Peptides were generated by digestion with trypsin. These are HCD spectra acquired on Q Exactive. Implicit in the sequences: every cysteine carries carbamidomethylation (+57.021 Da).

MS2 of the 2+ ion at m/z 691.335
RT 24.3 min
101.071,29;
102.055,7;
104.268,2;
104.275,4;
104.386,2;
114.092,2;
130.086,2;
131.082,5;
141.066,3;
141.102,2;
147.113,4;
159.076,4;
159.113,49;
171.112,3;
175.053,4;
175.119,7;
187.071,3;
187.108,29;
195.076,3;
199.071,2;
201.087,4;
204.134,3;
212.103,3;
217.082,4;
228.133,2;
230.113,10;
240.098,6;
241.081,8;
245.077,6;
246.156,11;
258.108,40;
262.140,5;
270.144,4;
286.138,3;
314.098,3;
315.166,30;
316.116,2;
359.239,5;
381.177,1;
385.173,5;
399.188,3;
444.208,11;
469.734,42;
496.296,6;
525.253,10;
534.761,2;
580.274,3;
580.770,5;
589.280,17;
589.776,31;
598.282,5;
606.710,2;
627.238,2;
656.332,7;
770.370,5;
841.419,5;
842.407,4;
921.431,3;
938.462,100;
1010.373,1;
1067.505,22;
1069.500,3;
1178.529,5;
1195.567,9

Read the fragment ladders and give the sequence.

Precursor m/z 691.335, charge 2+, neutral mass 1380.655 Da.

y ions, from the C-terminus, starting at water plus a proton (19.018):
y1 175.119: +156.101 = R
y2 246.156: +71.037 = A
y3 359.239: +113.083 = L/I
y4 496.296: +137.057 = H
y5 656.332: +160.036 = C(+57.02)
y6 770.370: +114.038 = N
y8 938.462: +168.092 = perhaps A + P (order unknown)
y9 1067.505: +129.043 = E
y10 1195.567: +128.062 = Q
End of the y ladder to MH+: 186.10 = perhaps W, or S + V (order unknown)

Series: b; read from: N-terminus; start: a proton (1.007):
b2 187.108: +186.101 = perhaps S + V (order unknown)
b3 315.166: +128.058 = Q
b4 444.208: +129.042 = E

So far the sequence reads (186.101 Da)QE(168.092 Da)NCHLAR, with masses in place of the unread parts. Leu and Ile weigh the same, so both are written L.

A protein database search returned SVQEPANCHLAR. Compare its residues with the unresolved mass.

186.101 Da is SV, whose residues add up to 186.100.
168.092 Da is PA, whose residues add up to 168.090.
Whole peptide: calculated 1380.657 Da, measured 1380.655.

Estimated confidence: firm
Marked peaks: imm(Q) 101.07; imm(E) 102.06; a_2 159.11; y_1 175.12; b_2 187.11; int VQ 228.13; int QE-CO 230.11; int QE-H2O 240.10; y_2 246.16; int QE 258.11; b_3 315.17; y_3 359.24; b_4 444.21; y_8++ 469.73; y_4 496.30; y_9-H2O++ 525.25; y_10-H2O++ 589.28; y_10-NH3++ 589.78; y_10++ 598.28; y_5 656.33; y_6 770.37; y_8-NH3 921.43; y_8 938.46; y_9 1067.51; y_10-NH3 1178.53; y_10 1195.57